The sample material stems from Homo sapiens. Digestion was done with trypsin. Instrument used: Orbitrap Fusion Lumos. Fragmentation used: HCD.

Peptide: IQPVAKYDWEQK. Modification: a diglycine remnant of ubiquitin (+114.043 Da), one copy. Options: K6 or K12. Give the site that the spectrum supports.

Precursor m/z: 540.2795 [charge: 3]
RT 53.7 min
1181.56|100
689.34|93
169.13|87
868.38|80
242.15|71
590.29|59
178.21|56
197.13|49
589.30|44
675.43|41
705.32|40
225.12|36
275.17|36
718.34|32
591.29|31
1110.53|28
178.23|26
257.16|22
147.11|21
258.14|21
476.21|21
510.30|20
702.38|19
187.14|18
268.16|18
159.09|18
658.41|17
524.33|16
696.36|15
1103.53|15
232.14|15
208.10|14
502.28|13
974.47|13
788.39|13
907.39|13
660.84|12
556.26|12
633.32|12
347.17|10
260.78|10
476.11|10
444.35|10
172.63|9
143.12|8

Ion(s) y4 at 590.29, y5 at 705.32 and y6 at 868.38: match for K6, no match for K12. K6 is the site: IQPVAK(gg)YDWEQK.

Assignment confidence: almost certain, 99%
Interpreted peaks:
147.11  y1
275.17  y2
590.29  y4
705.32  y5
868.38  y6
1110.53  y7
1181.56  y8
591.29  y8++
689.34  y10++
242.15  b2
257.16  y2-H2O
258.14  y2-NH3
225.12  b2-NH3
169.13  int PV-CO
197.13  int PV
268.16  int PVA
510.30  int PVAK(gg)
788.39  int PVAK(gg)YD
159.09  W immonium